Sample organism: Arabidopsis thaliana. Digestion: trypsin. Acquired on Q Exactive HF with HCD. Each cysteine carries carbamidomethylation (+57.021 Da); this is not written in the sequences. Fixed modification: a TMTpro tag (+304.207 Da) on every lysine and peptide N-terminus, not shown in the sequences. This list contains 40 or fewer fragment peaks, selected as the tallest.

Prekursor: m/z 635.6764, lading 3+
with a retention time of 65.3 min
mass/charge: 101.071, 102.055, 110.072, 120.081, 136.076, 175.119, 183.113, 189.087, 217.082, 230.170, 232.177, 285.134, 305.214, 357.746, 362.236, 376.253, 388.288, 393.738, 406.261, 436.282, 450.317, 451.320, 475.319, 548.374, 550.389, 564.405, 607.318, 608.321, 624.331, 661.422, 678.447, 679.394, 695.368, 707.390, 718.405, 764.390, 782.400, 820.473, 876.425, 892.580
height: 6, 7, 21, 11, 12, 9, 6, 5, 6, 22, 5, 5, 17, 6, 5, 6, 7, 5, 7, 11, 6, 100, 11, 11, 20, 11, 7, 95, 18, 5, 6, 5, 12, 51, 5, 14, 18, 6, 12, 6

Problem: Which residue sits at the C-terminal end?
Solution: Lysine (K)

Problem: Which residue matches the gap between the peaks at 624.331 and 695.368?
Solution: Taking the difference yields 71.037, in agreement with alanine (A), residue mass 71.037.

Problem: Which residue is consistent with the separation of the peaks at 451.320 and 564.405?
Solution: Taking the difference yields 113.085, in agreement with leucine or isoleucine (L/I), residue mass 113.084.

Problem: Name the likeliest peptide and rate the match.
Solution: {"GFDASLSEDDIK": "99%"}

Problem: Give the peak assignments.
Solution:
m/z 451.320: y(1)
m/z 564.405: y(2)
m/z 362.236: b(1)
m/z 624.331: b(3)
m/z 695.368: b(4)
m/z 782.400: b(5)
m/z 661.422: y(3)-18
m/z 764.390: b(5)-18
m/z 102.055: imm(E)
m/z 120.081: imm(F)
m/z 305.214: tag ion
Likely co-fragmented peptide: TSDVIGSDEGTHFTLQVK/4 at m/z 636.35, with y(2) 550.389, b(3) 608.321, y(3) 678.447, b(4) 707.390, b(5) 820.473, y(5) 892.580